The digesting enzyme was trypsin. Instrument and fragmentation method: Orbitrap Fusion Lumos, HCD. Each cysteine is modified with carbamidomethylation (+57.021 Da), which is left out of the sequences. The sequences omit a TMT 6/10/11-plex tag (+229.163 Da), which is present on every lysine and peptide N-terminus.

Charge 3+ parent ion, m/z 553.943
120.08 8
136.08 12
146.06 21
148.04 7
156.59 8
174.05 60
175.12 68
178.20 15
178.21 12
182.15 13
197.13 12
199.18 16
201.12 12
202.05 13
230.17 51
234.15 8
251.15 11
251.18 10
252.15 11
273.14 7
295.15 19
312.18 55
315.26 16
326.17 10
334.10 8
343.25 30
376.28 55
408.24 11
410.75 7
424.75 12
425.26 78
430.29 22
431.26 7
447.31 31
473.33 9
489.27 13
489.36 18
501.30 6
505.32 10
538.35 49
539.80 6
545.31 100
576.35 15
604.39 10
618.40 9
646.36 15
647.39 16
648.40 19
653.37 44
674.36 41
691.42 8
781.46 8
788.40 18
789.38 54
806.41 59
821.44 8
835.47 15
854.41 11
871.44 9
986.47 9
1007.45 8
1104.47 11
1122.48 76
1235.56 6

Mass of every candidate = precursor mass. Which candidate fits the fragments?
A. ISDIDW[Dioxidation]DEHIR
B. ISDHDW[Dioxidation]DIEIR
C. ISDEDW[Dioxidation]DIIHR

Answer: C, ISDEDW[Dioxidation]DIIHR.

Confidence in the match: 0.90
Fragment annotation: 545.31 -> b3; 425.26 -> y3; 1122.48 -> b7; 175.12 -> y1; 312.18 -> y2; 789.38 -> b5; 230.17 -> whole tag; 538.35 -> y4; 653.37 -> y5; 674.36 -> b4; 343.25 -> b1; 430.29 -> b2; 295.15 -> y2-NH3; 315.26 -> a1; 646.36 -> a4; 854.41 -> y6-NH3; 251.15 -> internal IH; 1104.47 -> b7-H2O; 408.24 -> y3-NH3; 871.44 -> y6; 986.47 -> y7; 334.10 -> internal DW[Dioxidation]; 156.59 -> y2++; 1007.45 -> b6; 1235.56 -> b8